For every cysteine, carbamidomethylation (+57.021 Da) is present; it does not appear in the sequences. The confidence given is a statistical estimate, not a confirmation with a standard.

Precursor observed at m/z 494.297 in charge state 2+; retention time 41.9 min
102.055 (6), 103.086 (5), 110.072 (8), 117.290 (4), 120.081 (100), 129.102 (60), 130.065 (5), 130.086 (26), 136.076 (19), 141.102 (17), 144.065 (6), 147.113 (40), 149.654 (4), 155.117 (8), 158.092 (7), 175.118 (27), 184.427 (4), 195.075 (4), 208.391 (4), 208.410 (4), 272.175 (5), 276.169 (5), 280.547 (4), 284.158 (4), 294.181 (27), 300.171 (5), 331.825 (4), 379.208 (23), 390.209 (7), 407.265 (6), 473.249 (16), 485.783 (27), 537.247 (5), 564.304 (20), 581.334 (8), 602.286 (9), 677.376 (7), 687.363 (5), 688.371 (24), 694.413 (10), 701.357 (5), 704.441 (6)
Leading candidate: [Delta:H(2)C(2)]-KESPLLFK
Chance of being right: 0.85
Other possibilities: nothing close
Bonds covered: 5 of 7
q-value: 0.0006
Protein's organism: Homo sapiens
Measured neutral mass: 986.579 Da
Order taken from the database: S3-L5
Fragment ions:
m/z 102.055: E immonium
m/z 120.081: F immonium
m/z 129.102: y1-H2O
m/z 130.086: y1-NH3
m/z 147.113: y1
m/z 155.117: b1
m/z 276.169: y2-H2O
m/z 284.158: b2
m/z 294.181: y2
m/z 407.265: y3
m/z 485.783: prec-NH3²⁺
m/z 564.304: b5-NH3
m/z 581.334: b5
m/z 677.376: b6-NH3
m/z 694.413: b6
m/z 704.441: y6

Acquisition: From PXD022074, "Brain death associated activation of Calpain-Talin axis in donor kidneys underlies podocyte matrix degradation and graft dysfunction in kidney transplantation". The sample analysed here came from Homo sapiens. Sample details: run type: fraction series; material: kidney cortex biopsy, pooled; fraction: gel slice 10. Protein cleavage by trypsin. The measurements were made on Q Exactive HF.